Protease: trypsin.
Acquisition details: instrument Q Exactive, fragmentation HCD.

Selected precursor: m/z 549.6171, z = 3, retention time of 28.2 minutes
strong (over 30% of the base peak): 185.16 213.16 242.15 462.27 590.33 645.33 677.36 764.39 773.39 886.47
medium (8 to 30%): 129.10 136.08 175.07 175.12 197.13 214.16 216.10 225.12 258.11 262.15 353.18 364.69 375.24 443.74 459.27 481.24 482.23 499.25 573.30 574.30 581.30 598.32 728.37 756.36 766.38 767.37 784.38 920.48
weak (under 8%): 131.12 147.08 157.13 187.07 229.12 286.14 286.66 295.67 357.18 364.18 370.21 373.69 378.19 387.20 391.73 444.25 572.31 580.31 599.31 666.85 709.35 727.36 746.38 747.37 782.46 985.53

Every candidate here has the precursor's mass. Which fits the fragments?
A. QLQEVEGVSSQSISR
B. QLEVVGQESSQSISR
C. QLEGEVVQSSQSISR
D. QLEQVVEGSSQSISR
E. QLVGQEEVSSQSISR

Answer: A

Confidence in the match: very high, 99%
Annotation:
175.12: y1
262.15: y2
375.24: y3
462.27: y4
590.33: y5
295.67: y5++
677.36: y6
764.39: y7
920.48: y9
242.15: b2
370.21: b3
499.25: b4
598.32: b5
727.36: b6
784.38: b7
572.31: y5-H2O
573.30: y5-NH3
286.66: y5-H2O++
746.38: y7-H2O
747.37: y7-NH3
373.69: y7-H2O++
225.12: b2-NH3
353.18: b3-NH3
481.24: b4-H2O
482.23: b4-NH3
580.31: b5-H2O
581.30: b5-NH3
709.35: b6-H2O
766.38: b7-H2O
767.37: b7-NH3
214.16: a2
147.08: int SS-CO
175.07: int SS
187.07: int EG
216.10: int SQ
229.12: int EV
258.11: int QE
286.14: int VEG
357.18: int QEV